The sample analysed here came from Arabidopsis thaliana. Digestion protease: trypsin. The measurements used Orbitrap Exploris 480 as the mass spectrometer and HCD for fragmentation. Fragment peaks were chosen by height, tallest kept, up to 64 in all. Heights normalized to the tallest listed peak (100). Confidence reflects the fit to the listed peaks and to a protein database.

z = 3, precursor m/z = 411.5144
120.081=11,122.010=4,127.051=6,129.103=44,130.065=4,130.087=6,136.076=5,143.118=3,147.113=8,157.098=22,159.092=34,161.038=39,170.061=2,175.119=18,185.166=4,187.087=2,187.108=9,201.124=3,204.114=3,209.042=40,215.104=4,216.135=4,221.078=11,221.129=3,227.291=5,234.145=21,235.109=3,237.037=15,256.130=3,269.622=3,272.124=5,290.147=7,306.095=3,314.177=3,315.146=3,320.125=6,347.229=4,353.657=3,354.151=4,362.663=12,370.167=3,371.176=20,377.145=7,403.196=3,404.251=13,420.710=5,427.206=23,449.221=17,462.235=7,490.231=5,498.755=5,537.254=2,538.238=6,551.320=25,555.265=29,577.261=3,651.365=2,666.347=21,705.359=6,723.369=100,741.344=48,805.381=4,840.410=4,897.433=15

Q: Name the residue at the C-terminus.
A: Arginine, written R.

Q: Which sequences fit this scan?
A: SC[Methylthio]VGVWQHDR, 99%

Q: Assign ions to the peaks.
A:
- 129.10: int. VG-CO
- 157.10: int. VG
- 159.09: W immonium
- 175.12: y1
- 209.04: a2
- 237.04: b2
- 269.62: y4-NH3²⁺
- 290.15: y2
- 306.10: int. C[Methylthio]VG
- 315.15: int. WQ
- 362.66: y5-NH3²⁺
- 371.18: y5²⁺
- 420.71: y6²⁺
- 427.21: y3
- 449.22: y7²⁺
- 498.76: y8²⁺
- 537.25: y4-H2O
- 538.24: y4-NH3
- 555.27: y4
- 741.34: y5
- 840.41: y6
- 897.43: y7

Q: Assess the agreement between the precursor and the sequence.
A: The expected m/z is 411.5148, making the error -1.0 ppm.